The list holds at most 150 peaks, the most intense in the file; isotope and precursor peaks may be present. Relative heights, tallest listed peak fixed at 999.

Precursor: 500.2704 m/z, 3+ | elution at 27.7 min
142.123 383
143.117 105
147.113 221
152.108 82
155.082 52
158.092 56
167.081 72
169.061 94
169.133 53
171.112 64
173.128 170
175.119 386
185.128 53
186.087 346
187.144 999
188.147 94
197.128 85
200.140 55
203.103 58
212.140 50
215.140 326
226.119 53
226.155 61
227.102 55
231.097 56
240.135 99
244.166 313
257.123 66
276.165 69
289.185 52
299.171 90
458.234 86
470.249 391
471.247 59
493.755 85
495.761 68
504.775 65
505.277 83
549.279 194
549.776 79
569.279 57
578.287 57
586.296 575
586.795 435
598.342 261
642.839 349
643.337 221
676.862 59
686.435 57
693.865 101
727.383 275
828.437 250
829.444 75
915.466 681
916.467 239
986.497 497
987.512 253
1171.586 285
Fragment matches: y1+ +R (175.12) | y2+ +T (276.17) | y4+ +GH (470.25) | y5+ +K (598.34) | y6+ +E (727.38) | y7+ +T (828.44) | y8+ +S (915.47) | y8++ (458.23) | y9+ +A (986.50) | y9++ (493.76) | y11+ +GQ (1171.59) | y11++ (586.30) | y12++ +I (642.84) | b2+ +IT (215.14) | y1-NH3+ (158.09) | y10-NH3++ (549.28) | b2-H2O+ (197.13) | a2+ (187.14) | int IG-CO (143.12) | int IG (171.11) | int GQ (186.09) | int TE-CO (203.10) | int TE (231.10) | int GQA (257.12) | int IGQ (299.17) | a2+ isotope (188.15) | y10-NH3++ isotope (549.78) | y11++ isotope (586.80) | y12++ isotope (643.34) | y7+ isotope (829.44) | y8+ isotope (916.47)
Interpretation: ITIGQASTEKGHTR [confident, 99%]
Modified residues: none
Calculated monoisotopic mass: 1497.7900 Da
Mass error: -0.4 ppm
Share of listed intensity explained: 74%
Source protein: C-1-tetrahydrofolate synthase, cytoplasmic (MTHFD1, A0A9L0SVF2)
Taxon: Equus caballus
Precursor neutral mass: 1497.789 Da
Order not shown by the fragments: I1-T2, G4-Q5, G11-H12

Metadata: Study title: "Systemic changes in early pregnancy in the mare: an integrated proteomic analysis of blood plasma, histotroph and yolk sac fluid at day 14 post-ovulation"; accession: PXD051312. The origin of the sample is Equus caballus. Plasma lysed in Na2CO3 with inhibitors, sonicated, urea/thiourea denatured, reduced (DTT), alkylated (iodoacetamide), Lys-C/trypsin digested, lipids precipitated with formic acid, desalted; processed in batches of 12; LC-MS/MS on Orbitrap (Exactive Plus / Exploris 480). Proteins were proteolysed with trypsin. The spectra were recorded with HCD fragmentation.